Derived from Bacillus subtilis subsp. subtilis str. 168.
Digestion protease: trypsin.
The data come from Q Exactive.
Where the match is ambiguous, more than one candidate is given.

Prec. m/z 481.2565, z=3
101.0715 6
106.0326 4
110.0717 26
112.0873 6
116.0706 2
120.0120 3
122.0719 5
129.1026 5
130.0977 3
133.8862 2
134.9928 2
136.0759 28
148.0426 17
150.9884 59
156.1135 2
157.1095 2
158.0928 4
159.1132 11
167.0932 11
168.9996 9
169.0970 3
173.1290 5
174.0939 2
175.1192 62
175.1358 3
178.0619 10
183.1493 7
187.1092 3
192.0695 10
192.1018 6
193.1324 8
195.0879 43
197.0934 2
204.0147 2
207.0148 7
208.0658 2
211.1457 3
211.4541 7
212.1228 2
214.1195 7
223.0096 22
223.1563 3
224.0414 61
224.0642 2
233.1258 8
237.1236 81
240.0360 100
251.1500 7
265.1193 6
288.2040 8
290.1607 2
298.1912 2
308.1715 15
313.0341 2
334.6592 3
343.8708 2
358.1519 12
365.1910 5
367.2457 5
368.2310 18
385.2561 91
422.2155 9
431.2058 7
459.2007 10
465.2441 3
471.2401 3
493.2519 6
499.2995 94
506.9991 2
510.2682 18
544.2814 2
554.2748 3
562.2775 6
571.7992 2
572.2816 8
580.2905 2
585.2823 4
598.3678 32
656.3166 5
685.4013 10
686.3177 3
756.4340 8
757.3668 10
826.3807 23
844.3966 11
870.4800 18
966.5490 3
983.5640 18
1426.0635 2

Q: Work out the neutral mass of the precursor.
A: That works out to 1440.748 Da: (m/z − 1.00728) × 3.

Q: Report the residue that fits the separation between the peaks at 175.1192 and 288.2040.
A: The two peaks differ by 113.0848; this matches leucine or isoleucine (L/I), residue mass 113.0841.

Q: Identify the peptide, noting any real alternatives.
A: TYGHLNASVNPLR
ID confidence: 99%
Alternative assignments: -

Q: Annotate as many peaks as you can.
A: imm(H) (110.0717); imm(R-NH3) (112.0873); imm(Y) (136.0759); y1-H2O (157.1095); y1-NH3 (158.0928); internal SV-CO (159.1132); internal GH-CO (167.0932); internal SV-H2O (169.0970); y1 (175.1192); internal PL-CO (183.1493); internal SV (187.1092); y3²⁺ (193.1324); internal GH (195.0879); internal PL (211.1457); internal VN (214.1195); internal HL-CO (223.1563); a2 (237.1236); internal HL (251.1500); b2 (265.1193); y2 (288.2040); internal GHL (308.1715); b6-H2O²⁺ (334.6592); internal YGH (358.1519); internal HLN (365.1910); y3-H2O (367.2457); y3-NH3 (368.2310); y3 (385.2561); internal GHLN (422.2155); a4 (431.2058); b4 (459.2007); y4 (499.2995); b5-H2O (554.2748); b5 (572.2816); y5 (598.3678); y6 (685.4013); b6 (686.3177); y7 (756.4340); b7 (757.3668); b8-H2O (826.3807); b8 (844.3966); y8 (870.4800); y9-NH3 (966.5490); y9 (983.5640)

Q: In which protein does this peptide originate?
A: 2-oxoglutarate dehydrogenase E1 component (odhA, P23129), residues 87 to 99.